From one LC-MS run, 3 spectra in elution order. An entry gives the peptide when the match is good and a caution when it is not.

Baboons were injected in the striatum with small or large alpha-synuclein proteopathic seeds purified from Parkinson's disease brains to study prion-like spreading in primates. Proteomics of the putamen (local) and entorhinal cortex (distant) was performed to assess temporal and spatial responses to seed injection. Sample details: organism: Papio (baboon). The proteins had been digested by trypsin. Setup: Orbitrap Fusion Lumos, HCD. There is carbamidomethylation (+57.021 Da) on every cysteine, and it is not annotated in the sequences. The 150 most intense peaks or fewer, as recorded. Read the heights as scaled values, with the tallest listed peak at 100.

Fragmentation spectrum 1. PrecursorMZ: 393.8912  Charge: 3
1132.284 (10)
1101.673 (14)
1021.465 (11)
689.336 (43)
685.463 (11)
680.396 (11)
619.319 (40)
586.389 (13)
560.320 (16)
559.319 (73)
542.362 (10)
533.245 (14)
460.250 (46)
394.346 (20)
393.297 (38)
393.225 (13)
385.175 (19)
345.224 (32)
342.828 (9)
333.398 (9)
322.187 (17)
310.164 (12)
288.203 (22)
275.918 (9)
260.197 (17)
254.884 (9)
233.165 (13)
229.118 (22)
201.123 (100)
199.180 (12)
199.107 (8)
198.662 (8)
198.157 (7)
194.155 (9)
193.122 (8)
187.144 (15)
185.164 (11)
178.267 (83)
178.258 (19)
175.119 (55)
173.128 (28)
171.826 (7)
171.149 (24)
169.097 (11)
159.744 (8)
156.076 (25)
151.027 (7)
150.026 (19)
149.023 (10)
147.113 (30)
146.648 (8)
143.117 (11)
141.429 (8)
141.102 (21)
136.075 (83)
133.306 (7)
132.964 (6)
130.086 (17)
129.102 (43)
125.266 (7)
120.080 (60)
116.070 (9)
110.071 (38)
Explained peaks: no ion series assigned
Putative peptide: unknown

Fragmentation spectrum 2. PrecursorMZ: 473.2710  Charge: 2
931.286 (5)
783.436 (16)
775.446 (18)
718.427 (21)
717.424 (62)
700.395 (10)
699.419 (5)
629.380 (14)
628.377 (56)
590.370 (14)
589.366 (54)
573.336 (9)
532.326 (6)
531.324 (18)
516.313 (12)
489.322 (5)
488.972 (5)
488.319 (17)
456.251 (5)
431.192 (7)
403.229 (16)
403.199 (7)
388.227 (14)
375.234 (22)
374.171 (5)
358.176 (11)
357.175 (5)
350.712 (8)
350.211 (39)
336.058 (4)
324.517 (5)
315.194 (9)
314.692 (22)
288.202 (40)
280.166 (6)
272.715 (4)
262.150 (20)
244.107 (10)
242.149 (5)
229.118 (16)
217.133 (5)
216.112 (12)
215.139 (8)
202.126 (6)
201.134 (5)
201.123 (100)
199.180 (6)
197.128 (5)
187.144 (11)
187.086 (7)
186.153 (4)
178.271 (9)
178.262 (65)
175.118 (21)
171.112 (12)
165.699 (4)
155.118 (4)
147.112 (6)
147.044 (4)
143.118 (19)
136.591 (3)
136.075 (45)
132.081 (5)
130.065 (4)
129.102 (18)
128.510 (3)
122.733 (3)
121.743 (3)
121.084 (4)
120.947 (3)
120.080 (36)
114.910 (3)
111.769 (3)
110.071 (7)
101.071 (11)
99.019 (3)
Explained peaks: 589.366 (y5); 375.234 (y3); 175.118 (y1); 262.150 (y2); 488.319 (y4); 590.370 (y5+i); 101.071 (a1); 357.175 (b3); 489.322 (y4+i)
Putative peptide: QDLTLLSR
Certainty: 70%

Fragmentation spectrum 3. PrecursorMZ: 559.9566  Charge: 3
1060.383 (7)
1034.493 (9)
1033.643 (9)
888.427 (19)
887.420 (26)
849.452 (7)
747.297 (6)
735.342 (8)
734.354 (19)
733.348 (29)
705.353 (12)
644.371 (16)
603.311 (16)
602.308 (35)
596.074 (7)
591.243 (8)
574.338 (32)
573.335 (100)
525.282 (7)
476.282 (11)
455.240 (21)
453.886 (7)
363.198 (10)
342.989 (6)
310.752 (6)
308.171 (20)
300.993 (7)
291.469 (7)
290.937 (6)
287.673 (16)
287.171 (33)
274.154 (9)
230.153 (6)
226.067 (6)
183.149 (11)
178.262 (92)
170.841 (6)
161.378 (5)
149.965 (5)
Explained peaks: no ion series assigned
Putative peptide: not identified